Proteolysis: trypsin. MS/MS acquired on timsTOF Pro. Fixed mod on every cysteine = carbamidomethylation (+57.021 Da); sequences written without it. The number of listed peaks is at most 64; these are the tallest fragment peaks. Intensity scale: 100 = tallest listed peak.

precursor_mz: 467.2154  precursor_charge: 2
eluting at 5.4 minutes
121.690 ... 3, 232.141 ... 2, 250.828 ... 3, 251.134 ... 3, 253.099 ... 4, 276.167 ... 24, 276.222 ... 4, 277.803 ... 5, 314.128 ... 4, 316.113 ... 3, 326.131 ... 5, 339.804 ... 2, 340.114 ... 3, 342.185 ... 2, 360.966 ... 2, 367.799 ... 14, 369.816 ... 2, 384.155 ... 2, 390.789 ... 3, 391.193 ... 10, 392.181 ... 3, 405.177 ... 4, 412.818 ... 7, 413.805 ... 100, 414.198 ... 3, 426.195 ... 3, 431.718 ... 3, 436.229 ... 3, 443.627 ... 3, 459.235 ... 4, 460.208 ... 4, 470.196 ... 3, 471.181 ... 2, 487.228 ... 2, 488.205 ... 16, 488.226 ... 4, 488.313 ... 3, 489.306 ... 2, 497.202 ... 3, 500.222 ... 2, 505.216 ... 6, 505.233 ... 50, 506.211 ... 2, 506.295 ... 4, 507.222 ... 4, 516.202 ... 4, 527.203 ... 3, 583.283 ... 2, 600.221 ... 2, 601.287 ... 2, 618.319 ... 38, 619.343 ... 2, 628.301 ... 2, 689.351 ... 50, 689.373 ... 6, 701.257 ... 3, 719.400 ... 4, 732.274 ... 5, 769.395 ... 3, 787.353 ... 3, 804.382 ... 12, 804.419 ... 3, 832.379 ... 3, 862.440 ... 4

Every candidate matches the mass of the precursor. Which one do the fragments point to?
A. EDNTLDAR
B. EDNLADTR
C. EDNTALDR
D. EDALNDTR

It is D, EDALNDTR.

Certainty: very high
Ion assignments: {"276.17": "y2", "316.11": "b3", "391.19": "y3", "414.20": "internal-DALN", "487.23": "y4-H2O", "488.21": "y4-NH3", "505.23": "y4", "601.29": "y5-NH3", "618.32": "y5", "689.35": "y6", "787.35": "y7-NH3", "804.38": "y7"}